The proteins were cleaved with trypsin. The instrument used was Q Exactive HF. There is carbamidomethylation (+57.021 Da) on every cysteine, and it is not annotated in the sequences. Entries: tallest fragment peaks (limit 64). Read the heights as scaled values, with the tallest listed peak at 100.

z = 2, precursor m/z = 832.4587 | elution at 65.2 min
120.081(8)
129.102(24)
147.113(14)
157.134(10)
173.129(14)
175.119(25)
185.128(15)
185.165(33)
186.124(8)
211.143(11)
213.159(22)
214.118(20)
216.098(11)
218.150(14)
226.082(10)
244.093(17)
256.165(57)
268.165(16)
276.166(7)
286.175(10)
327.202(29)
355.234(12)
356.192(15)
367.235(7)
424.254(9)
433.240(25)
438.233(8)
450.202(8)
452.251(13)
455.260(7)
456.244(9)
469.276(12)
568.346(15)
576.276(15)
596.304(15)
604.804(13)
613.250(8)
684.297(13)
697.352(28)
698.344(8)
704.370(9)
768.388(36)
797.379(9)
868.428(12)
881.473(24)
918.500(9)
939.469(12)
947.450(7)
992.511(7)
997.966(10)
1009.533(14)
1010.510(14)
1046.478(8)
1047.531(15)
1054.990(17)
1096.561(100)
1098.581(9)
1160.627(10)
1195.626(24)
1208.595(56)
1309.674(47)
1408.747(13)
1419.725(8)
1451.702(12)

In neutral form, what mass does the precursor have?
It is 1662.903 Da, since (m/z − 1.00728) × 2 gives that value.

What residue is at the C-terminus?
Lysine, K.

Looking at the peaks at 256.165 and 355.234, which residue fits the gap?
The difference is 99.069, which corresponds to valine (V), residue mass 99.068.

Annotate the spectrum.
mz,ion
147.11,y1
218.15,y2
433.24,y4
596.30,y5
697.35,y6
768.39,y7
881.47,y8
1009.53,y9
1096.56,y10
1195.63,y11
1309.67,y12
1408.75,y13
256.17,b3
355.23,b4
469.28,b5
568.35,b6
129.10,y1-18
992.51,y9-17
452.25,b5-17
185.17,int IV-28
186.12,int VN-28
213.16,int IV
214.12,int VN
216.10,int SQ
327.20,int IVN
450.20,int YSQA

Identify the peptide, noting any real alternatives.
1. AAIVNVSQLATYSQAK - near certain
Likely also present: IATVNTEDETCVLETLKGNETR (3+), giving y1 175.12, b2 185.13, y2 276.17, b3 286.18, y5 576.28, y6 704.37, y8 918.50, y10 1160.63, y12 1419.73